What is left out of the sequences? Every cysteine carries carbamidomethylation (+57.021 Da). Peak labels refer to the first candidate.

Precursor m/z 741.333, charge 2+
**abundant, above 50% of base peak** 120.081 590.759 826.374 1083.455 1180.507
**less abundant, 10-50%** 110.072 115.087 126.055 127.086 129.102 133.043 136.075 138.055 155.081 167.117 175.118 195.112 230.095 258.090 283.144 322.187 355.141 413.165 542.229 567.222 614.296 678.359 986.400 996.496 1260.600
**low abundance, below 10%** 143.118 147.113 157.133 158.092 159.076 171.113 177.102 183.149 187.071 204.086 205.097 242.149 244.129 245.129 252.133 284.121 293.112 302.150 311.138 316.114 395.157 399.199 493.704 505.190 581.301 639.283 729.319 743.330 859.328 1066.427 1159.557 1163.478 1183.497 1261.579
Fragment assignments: 120.081 = immonium F; 127.086 = int. GP-28; 133.043 = immonium C(cam); 136.075 = immonium Y; 155.081 = int. GP; 158.092 = y1-17; 167.117 = int. PP-28; 175.118 = y1; 177.102 = a2; 195.112 = int. PP; 205.097 = b2; 230.095 = int. PC-28; 252.133 = int. GPP; 258.090 = int. PC; 293.112 = int. YE; 302.150 = b3; 322.187 = y2; 355.141 = int. PPC; 399.199 = b4; 493.704 = y7^2+; 505.190 = int. PDYE; 542.229 = y8^2+; 567.222 = int. PPCPD; 590.759 = y9^2+; 614.296 = y4; 639.283 = y10^2+; 729.319 = y5; 826.374 = y6; 986.400 = y7; 1066.427 = y8-17; 1083.455 = y8; 1163.478 = y9-17; 1180.507 = y9
Sequence: FGPPPCPDYEFR
How sure: 0.99
Elemental formula: C69H92N16O19S
Intensity explained: 71%
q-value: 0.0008
From protein: IGF-like family receptor 1 (IGFLR1, Q9H665)
Location: 46-57
Observed mass: 1480.651 Da

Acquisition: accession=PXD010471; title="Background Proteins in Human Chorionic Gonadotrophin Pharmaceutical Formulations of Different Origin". Derived from Homo sapiens. Protease: trypsin. These are HCD spectra acquired on Q Exactive.